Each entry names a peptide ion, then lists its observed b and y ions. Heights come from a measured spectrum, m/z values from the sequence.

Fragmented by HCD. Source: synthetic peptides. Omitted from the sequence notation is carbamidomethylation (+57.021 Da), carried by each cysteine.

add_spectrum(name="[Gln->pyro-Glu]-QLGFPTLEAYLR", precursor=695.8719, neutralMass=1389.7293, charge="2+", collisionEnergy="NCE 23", msms=[(175.119, 30, "y1"), (225.123, 10, "b2"), (282.145, 20, "b3"), (288.203, 30, "y2"), (429.213, 180, "b4"), (451.266, 40, "y3"), (481.769, 770, "y8++"), (522.303, 50, "y4"), (555.303, 20, "y9++"), (627.314, 30, "b6"), (651.346, 100, "y5"), (764.430, 70, "y6"), (865.478, 50, "y7"), (962.531, 1000, "y8")])

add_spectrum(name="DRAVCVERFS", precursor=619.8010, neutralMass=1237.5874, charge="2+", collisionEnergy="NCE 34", msms=[(253.118, 93, "y2"), (272.135, 70, "b2"), (301.639, 23, "b5++"), (409.219, 116, "y3"), (442.241, 70, "b4"), (493.745, 279, "b8++"), (538.262, 70, "y4"), (562.287, 1000, "y9++"), (567.280, 70, "b9++"), (602.271, 116, "b5"), (637.330, 47, "y5"), (701.340, 93, "b6"), (797.361, 233, "y6"), (830.383, 116, "b7"), (896.429, 116, "y7"), (967.467, 186, "y8")])

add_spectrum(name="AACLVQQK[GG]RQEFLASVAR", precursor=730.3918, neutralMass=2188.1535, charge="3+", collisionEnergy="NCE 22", msms=[(143.081, 50, "b2"), (175.119, 40, "y1"), (246.156, 20, "y2"), (303.112, 380, "b3"), (416.196, 200, "b4"), (432.257, 60, "y4"), (503.294, 180, "y5"), (507.263, 80, "b8++"), (515.265, 220, "b5"), (585.314, 90, "b9++"), (588.828, 290, "y10++"), (616.378, 150, "y6"), (643.323, 100, "b6"), (649.343, 50, "b10++"), (709.897, 210, "y11++"), (713.865, 210, "b11++"), (763.446, 240, "y7"), (771.382, 70, "b7"), (773.926, 420, "y12++"), (787.399, 150, "b12++"), (837.955, 1000, "y13++"), (843.941, 150, "b13++"), (879.459, 100, "b14++"), (887.490, 770, "y14++"), (892.489, 70, "y8"), (944.032, 480, "y15++"), (1013.520, 100, "b8"), (1020.547, 60, "y9"), (1024.047, 220, "y16++")])

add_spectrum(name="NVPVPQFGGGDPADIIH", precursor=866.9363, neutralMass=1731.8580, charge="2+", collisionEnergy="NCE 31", msms=[(156.077, 300, "y1"), (214.119, 230, "b2"), (269.161, 110, "y2"), (311.171, 190, "b3"), (382.245, 60, "y3"), (410.240, 40, "b4"), (497.272, 20, "y4"), (613.794, 20, "y12++"), (662.320, 1000, "y13++"), (665.362, 370, "y6"), (711.854, 30, "y14++"), (760.381, 90, "y15++"), (780.389, 20, "y7"), (837.410, 20, "y8"), (894.432, 40, "y9"), (951.453, 130, "y10"), (1098.521, 190, "y11"), (1226.580, 10, "y12"), (1323.633, 310, "y13"), (1422.701, 10, "y14"), (1519.754, 60, "y15")])

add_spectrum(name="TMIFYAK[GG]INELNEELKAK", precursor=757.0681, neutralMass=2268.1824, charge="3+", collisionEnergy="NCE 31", msms=[(147.113, 50, "y1"), (218.150, 110, "y2"), (233.095, 1000, "b2"), (346.180, 280, "b3"), (346.245, 100, "y3"), (459.329, 70, "y4"), (472.774, 20, "y8++"), (493.248, 50, "b4"), (537.295, 10, "y9++"), (588.372, 70, "y5"), (594.317, 40, "y10++"), (650.859, 20, "y11++"), (656.311, 20, "b5"), (717.414, 80, "y6"), (771.928, 290, "y12++"), (807.446, 460, "y13++"), (831.457, 220, "y7"), (888.978, 600, "y14++"), (944.541, 150, "y8"), (962.512, 760, "y15++"), (969.486, 20, "b7"), (1019.054, 500, "y16++"), (1073.584, 100, "y9"), (1084.575, 40, "y17++"), (1187.627, 350, "y10"), (1300.711, 200, "y11"), (1542.849, 30, "y12")])

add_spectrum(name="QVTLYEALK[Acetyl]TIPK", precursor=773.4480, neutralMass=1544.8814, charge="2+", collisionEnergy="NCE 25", msms=[(147.113, 40, "y1"), (228.134, 530, "b2"), (244.166, 950, "y2"), (329.182, 220, "b3"), (357.250, 180, "y3"), (442.266, 140, "b4"), (458.297, 200, "y4"), (552.819, 80, "y9++"), (605.329, 90, "b5"), (609.361, 30, "y10++"), (628.403, 320, "y5"), (659.884, 40, "y11++"), (734.372, 60, "b6"), (741.487, 300, "y6"), (805.409, 70, "b7"), (812.524, 480, "y7"), (918.493, 60, "b8"), (941.567, 810, "y8"), (1088.599, 70, "b9"), (1104.630, 1000, "y9"), (1189.646, 60, "b10"), (1217.714, 330, "y10"), (1302.730, 20, "b11"), (1318.762, 970, "y11"), (1417.830, 30, "y12")])

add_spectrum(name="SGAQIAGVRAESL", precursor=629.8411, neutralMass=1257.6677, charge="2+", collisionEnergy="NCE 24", msms=[(132.102, 40, "y1"), (145.061, 60, "b2"), (216.098, 190, "b3"), (219.134, 260, "y2"), (344.156, 650, "b4"), (348.177, 20, "y3"), (419.214, 30, "y4"), (456.257, 10, "b10++"), (457.241, 450, "b5"), (520.778, 80, "b11++"), (522.296, 100, "y10++"), (528.278, 240, "b6"), (557.814, 30, "y11++"), (564.294, 100, "b12++"), (575.315, 260, "y5"), (585.299, 40, "b7"), (674.383, 90, "y6"), (684.367, 80, "b8"), (731.405, 660, "y7"), (802.442, 1000, "y8"), (840.469, 50, "b9"), (911.506, 30, "b10"), (915.526, 350, "y9"), (1040.548, 110, "b11"), (1043.584, 40, "y10"), (1127.580, 10, "b12")])

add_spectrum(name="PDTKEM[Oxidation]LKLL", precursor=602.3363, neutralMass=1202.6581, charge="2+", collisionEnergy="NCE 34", msms=[(132.102, 120, "y1"), (213.087, 1000, "b2"), (245.186, 660, "y2"), (286.140, 40, "b5++"), (314.135, 360, "b3"), (359.657, 30, "b6++"), (373.281, 290, "y3"), (416.199, 90, "b7++"), (442.230, 260, "b4"), (445.773, 50, "y7++"), (480.247, 870, "b8++"), (486.365, 70, "y4"), (496.296, 400, "y8++"), (536.789, 850, "b9++"), (553.810, 110, "y9++"), (571.272, 200, "b5"), (633.400, 80, "y5"), (718.308, 220, "b6"), (762.443, 100, "y6"), (831.392, 420, "b7"), (890.538, 90, "y7"), (959.487, 160, "b8"), (991.586, 170, "y8"), (1106.613, 130, "y9")])

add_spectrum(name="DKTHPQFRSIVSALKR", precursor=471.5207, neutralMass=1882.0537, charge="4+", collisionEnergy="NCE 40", msms=[(175.119, 890, "y1"), (208.653, 60, "y3++"), (241.622, 20, "b4++"), (244.129, 110, "b2"), (244.171, 50, "y4++"), (287.687, 80, "y5++"), (303.214, 360, "y2"), (337.221, 20, "y6++"), (337.510, 20, "b8+++"), (345.177, 70, "b3"), (366.521, 40, "b9+++"), (404.216, 20, "b10+++"), (416.298, 360, "y3"), (427.711, 20, "b7++"), (467.949, 100, "y12+++"), (482.236, 140, "b4"), (487.335, 260, "y4"), (505.762, 20, "b8++"), (513.635, 40, "y13+++"), (515.330, 20, "y9++"), (547.318, 20, "y14+++"), (549.278, 60, "b9++"), (574.367, 610, "y5"), (588.864, 180, "y10++"), (605.820, 50, "b10++"), (652.893, 270, "y11++"), (655.354, 20, "b11++"), (673.436, 120, "y6"), (698.870, 10, "b12++"), (701.420, 1000, "y12++"), (769.949, 30, "y13++"), (786.520, 30, "y7"), (873.552, 50, "y8")])